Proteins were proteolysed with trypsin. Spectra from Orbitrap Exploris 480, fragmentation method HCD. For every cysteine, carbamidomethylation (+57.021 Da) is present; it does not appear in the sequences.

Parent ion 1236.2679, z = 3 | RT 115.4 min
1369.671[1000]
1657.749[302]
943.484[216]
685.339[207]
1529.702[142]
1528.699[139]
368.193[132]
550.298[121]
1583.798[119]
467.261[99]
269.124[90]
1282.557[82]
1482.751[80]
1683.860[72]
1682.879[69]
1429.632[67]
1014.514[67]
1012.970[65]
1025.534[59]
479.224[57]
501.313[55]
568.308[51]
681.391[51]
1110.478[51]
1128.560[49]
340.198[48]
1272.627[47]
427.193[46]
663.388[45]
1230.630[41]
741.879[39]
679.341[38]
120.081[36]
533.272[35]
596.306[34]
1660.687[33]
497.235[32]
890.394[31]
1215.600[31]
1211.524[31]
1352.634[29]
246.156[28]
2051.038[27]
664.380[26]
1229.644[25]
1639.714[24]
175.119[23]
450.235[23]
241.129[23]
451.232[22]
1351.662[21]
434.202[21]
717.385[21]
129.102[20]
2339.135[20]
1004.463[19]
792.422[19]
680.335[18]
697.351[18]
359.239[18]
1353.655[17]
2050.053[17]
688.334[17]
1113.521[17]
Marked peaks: 120.081 = imm. F; 175.119 = y1; 246.156 = y2; 269.124 = PGN internal; 359.239 = y3; 368.193 = PGNV internal; 427.193 = PGSNA internal; 467.261 = PGNVV internal; 501.313 = y5; 568.308 = PGNVVT internal; 685.339 = y14 2+; 688.334 = b6; 717.385 = y7; 741.879 = y15 2+; 890.394 = b8; 943.484 = y9; 1004.463 = b19-NH3 2+; 1012.970 = b19 2+; 1014.514 = y10; 1025.534 = y21 2+; 1110.478 = b10; 1128.560 = y11; 1211.524 = b11; 1215.600 = y12; 1272.627 = y13; 1282.557 = b12; 1351.662 = y14-H2O; 1352.634 = y14-NH3; 1369.671 = y14; 1429.632 = b13; 1482.751 = y15; 1528.699 = b14; 1529.702 = b14 13C; 1583.798 = y16; 1639.714 = b15-H2O; 1657.749 = b15; 1682.879 = y17; 2050.053 = y21
Sequence: KLMAEDSDGYTAFVEPGNVVTLPGSNAPETDAALAR [99%]
Chemical formula: C160H252N42O57S | Precursor error: -0.4 ppm | Explained intensity: 80% | Source protein: AMP nucleosidase (amn, Q1MJ87) | Organism: Rhizobium johnstonii